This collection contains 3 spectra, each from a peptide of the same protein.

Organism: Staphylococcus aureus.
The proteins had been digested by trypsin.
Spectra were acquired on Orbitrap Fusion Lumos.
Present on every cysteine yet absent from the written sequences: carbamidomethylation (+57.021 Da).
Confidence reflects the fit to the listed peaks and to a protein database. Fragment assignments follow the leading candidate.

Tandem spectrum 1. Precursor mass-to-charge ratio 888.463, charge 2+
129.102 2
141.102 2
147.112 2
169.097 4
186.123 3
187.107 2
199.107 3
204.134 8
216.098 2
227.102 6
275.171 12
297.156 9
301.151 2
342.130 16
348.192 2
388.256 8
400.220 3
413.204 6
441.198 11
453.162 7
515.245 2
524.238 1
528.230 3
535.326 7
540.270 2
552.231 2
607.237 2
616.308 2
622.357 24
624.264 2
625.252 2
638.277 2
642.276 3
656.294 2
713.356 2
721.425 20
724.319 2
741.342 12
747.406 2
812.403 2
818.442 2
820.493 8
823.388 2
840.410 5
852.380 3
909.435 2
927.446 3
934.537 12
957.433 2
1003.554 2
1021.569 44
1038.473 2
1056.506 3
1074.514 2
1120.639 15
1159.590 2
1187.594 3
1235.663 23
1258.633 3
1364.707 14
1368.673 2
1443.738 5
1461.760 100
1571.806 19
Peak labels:
147.112 y1+
204.134 y2+
275.171 y3+
388.256 y4+
535.326 y5+
622.357 y6+
721.425 y7+
820.493 y8+
934.537 y9+
1021.569 y10+
1120.639 y11+
1235.663 y12+
1364.707 y13+
1461.760 y14+
187.107 b2+
656.294 b6+
129.102 y1-H2O+
186.123 y2-H2O+
1003.554 y10-H2O+
1443.738 y14-H2O+
1571.806 y15-H2O+
169.097 b2-H2O+
297.156 b3-H2O+
524.238 b5-NH3+
638.277 b6-H2O+
1038.473 b10-NH3+
199.107 internal PE-CO
216.098 internal SQ
227.102 internal PE
301.151 internal VSN
342.130 internal PED
348.192 internal SFL
400.220 internal VSNV
441.198 internal PEDV
528.230 internal PEDVS
642.276 internal PEDVSN
Likeliest peptide: VSQPEDVSNVVSFLAGK (99%)

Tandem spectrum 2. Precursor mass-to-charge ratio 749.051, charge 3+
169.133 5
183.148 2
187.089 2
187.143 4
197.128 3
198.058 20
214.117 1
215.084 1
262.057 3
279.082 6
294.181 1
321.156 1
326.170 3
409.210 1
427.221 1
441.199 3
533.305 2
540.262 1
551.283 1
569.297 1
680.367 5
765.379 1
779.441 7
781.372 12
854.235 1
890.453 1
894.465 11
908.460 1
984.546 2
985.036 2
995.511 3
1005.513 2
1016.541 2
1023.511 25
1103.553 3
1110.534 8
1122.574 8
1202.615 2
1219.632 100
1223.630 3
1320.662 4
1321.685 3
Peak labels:
294.181 y2+
551.283 y4+
781.372 y6+
894.465 y7+
995.511 y8+
1110.534 y9+
1223.630 y10+
1320.662 y11+
214.117 b2+
569.297 b6+
908.460 b10-NH3+
1005.513 b11-NH3+
Likeliest peptide: VNNAGLGPTTPIDTITEEQFK (99%)

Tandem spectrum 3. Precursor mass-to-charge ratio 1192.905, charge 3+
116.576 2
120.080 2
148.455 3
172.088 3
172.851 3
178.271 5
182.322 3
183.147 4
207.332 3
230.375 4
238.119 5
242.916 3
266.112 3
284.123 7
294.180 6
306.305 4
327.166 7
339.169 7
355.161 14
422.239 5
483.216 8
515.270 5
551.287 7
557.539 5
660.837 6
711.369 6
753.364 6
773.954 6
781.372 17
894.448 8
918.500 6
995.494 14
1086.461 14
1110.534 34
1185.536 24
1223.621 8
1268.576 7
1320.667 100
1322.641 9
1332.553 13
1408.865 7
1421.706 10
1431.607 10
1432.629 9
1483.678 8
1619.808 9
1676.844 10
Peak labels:
294.180 y2+
422.239 y3+
551.287 y4+
781.372 y6+
894.448 y7+
995.494 y8+
1110.534 y9+
1223.621 y10+
1320.667 y11+
660.837 y11++
1421.706 y12+
711.369 y12++
1619.808 y14+
1676.844 y15+
284.123 b3+
355.161 b4+
483.216 b5+
1086.461 b10+
1185.536 b11+
1332.553 b12+
753.364 y13-NH3++
266.112 b3-H2O+
1268.576 b12-CH4SO+
327.166 a4+
120.080 F immonium
Likeliest peptide: (-17.03)-QTAAQFGDFHVM(+15.99)VNNAGLGPTTPIDTITEEQFK (99%)

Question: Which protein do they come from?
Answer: Diacetyl reductase [(S)-acetoin forming] (butA, P66775).

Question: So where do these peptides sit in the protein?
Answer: QTAAQFGDFHVMVNNAGLGPTTPIDTITEEQFK (74-106), VNNAGLGPTTPIDTITEEQFK (86-106), VSQPEDVSNVVSFLAGK (223-239).

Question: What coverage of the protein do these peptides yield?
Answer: That is 50 of 258 residues, so 19%.